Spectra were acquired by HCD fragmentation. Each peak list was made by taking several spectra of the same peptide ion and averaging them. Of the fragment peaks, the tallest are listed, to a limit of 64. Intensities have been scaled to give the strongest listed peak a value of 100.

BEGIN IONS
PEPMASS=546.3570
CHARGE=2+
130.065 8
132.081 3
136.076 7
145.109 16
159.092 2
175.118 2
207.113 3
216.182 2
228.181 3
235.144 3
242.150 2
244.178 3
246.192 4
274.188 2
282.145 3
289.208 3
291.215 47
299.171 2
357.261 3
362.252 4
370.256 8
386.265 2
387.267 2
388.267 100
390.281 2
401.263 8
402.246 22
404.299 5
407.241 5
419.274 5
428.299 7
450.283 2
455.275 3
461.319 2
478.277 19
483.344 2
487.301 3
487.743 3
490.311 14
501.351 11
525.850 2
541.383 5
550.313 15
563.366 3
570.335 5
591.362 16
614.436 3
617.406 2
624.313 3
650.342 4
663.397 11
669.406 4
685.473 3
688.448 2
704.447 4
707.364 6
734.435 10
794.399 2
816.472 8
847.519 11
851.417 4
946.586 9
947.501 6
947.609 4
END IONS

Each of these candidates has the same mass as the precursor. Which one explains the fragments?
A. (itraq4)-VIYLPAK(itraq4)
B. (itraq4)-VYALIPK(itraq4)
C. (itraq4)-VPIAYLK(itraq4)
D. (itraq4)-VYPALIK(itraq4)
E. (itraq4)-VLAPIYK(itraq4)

The answer is B. Matches (b and y ions) = 4 for A, 10 for B, 3 for C, 5 for D and 4 for E.

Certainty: 99%
Labelled peaks: y1 at 291.22; y2 at 388.27; y3 at 501.35; y4 at 614.44; y5 at 685.47; b1 at 244.18; b2 at 407.24; b3 at 478.28; b4 at 591.36; b5 at 704.45; y1-NH3 at 274.19; y2-H2O at 370.26; y3-H2O at 483.34; a1 at 216.18; a3 at 450.28; a4 at 563.37; immonium Y at 136.08; tag ion at 145.11